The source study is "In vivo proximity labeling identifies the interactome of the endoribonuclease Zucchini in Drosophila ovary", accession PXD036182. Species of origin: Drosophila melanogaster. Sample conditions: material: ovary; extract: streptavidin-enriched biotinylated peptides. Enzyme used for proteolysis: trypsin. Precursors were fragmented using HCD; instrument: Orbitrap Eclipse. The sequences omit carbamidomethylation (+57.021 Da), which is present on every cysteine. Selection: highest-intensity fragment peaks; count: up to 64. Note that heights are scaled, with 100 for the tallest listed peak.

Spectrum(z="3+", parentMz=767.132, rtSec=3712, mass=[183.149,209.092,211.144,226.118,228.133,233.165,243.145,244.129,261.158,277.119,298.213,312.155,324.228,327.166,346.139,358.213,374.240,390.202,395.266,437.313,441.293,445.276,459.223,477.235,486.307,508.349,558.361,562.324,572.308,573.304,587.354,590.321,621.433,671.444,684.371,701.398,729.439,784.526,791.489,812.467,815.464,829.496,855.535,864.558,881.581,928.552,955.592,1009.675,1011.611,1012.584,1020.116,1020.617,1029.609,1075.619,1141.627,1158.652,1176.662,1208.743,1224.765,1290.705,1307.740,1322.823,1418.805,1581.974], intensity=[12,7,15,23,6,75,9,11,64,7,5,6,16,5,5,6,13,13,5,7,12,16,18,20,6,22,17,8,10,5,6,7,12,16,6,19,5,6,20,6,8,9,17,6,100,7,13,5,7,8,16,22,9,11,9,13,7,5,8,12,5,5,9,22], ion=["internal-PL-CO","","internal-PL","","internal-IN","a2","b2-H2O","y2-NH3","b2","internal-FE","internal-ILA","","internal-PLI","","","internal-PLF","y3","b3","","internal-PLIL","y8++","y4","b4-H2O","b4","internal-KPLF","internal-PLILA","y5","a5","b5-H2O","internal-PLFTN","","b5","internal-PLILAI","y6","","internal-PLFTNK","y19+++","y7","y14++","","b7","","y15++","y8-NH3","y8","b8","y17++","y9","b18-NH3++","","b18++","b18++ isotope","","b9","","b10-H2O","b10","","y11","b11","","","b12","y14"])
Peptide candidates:
- LFESIKPLFTNKPLILAINK [99%]
Chemical formula: C111H183N25O27
Matched intensity: 87%
Bonds covered: 18 of 19
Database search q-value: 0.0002
Order not fixed by the main ion series: N19-K20